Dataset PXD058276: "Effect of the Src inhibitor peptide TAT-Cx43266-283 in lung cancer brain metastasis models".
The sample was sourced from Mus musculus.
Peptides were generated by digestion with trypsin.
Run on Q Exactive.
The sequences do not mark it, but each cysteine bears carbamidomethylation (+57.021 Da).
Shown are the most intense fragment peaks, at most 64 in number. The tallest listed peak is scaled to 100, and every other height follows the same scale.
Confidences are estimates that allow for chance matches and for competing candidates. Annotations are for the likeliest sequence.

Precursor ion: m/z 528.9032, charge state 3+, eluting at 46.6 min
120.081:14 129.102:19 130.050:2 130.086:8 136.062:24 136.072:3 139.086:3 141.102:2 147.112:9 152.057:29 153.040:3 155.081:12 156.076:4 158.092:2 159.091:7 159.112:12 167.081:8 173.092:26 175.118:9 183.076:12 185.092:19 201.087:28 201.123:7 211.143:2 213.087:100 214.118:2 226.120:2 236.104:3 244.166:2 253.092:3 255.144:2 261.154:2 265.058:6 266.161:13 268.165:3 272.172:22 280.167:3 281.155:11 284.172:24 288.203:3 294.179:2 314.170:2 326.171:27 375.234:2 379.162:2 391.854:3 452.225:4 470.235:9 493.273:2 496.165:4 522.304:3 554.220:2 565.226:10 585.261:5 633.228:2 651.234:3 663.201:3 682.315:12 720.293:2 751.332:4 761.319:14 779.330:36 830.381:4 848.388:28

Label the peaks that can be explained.
147.112 y1 | 284.172 y2 | 470.235 y4 | 585.261 y5 | 682.315 y6 | 201.087 b2 | 314.170 b3 | 129.102 y1-H2O | 130.086 y1-NH3 | 266.161 y2-H2O | 452.225 y4-H2O | 751.332 y7-H3PO4 | 848.388 y8-H3PO4 | 183.076 b2-H2O | 173.092 a2 | 326.171 internal-LPD | 663.201 internal-PS[Phospho]PDAD

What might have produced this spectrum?
EALPDLPS[Phospho]PDADHK [0.99]

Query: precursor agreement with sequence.
m/z (calc) = 528.9029; error = +0.6 ppm.

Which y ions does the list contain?
y1, y2, y4, y5 and y6.